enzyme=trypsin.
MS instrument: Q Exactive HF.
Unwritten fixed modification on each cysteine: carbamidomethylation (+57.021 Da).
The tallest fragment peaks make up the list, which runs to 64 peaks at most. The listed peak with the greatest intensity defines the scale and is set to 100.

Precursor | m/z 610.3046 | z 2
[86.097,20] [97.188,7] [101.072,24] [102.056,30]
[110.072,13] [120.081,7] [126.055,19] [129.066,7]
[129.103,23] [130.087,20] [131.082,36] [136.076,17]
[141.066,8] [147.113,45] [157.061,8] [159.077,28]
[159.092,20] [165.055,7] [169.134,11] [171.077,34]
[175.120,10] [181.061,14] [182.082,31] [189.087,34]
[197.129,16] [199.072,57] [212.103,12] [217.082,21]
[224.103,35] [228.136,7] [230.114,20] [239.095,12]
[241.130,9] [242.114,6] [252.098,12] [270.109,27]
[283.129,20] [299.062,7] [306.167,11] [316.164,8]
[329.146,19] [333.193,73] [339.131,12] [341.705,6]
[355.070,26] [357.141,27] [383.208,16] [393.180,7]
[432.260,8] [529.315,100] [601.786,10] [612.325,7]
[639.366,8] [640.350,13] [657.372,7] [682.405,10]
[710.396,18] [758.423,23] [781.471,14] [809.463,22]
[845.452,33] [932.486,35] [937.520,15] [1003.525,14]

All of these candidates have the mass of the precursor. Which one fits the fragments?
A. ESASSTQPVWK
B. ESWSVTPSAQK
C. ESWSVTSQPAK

ESASSTQPVWK, option A. The number of matched b and y ions is 10 for A, 3 for B and 3 for C.

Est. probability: 99%
Peak identities: 147.113: y1 | 333.193: y2 | 432.260: y3 | 529.315: y4 | 657.372: y5 | 758.423: y6 | 845.452: y7 | 932.486: y8 | 1003.525: y9 | 217.082: b2 | 129.103: y1-H2O | 130.087: y1-NH3 | 316.164: y2-NH3 | 640.350: y5-NH3 | 199.072: b2-H2O | 270.109: b3-H2O | 357.141: b4-H2O | 102.056: a1 | 189.087: a2 | 601.786: prec-NH3^2+ | 131.082: internal SA-CO | 141.066: internal SA-H2O | 159.077: internal SA | 169.134: internal PV-CO | 197.129: internal PV | 212.103: internal TQ-H2O | 230.114: internal TQ | 383.208: internal PVW | 101.072: imm Q | 159.092: imm W